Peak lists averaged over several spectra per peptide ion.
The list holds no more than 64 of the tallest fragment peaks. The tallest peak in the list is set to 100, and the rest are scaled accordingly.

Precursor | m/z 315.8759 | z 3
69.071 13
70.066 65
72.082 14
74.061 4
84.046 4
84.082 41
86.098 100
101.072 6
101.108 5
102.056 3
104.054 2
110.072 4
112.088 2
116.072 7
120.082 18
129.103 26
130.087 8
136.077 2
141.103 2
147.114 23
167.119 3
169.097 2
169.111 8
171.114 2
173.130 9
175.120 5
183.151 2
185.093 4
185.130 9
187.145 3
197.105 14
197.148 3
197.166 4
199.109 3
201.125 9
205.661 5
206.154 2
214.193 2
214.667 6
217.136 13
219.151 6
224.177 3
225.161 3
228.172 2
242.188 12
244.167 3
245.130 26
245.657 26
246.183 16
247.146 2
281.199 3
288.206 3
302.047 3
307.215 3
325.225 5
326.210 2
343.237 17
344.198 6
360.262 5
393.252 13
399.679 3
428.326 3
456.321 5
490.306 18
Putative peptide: KLTIPFVK
Certainty: 99%
PTMs: none; Elemental formula: C47H80N10O10; Calculated mass: 944.6059 Da; Intensity explained: 75%; Backbone bonds with an ion: 6 of 7; Protein match: DnaA regulatory inactivator Hda (hda, P69931); Protein's organism: Escherichia coli; Residues the ladder does not order: K1-L2
Peak assignments: 86.10 imm L/I, 70.07 imm P, 84.08 imm K-NH3, 245.66 y4 2+, 129.10 y1-H2O, 245.13 PF internal, 147.11 y1, 490.31 y4, 120.08 imm F, 343.24 b3, 246.18 y2, 72.08 imm V, 217.14 PF-CO internal, 393.25 y3, 242.19 b2, 130.09 y1-NH3, 219.15 FV-CO internal, 344.20 PFV internal, 456.32 b4, 101.11 a1, 325.23 b3-H2O, 74.06 y1 2+, 224.18 b2-H2O, 428.33 a4, 225.16 b2-NH3, 228.17 y2-H2O, 326.21 b3-NH3, 247.15 FV internal, 214.19 a2

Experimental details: Organism: Escherichia coli. Fragmentation = HCD.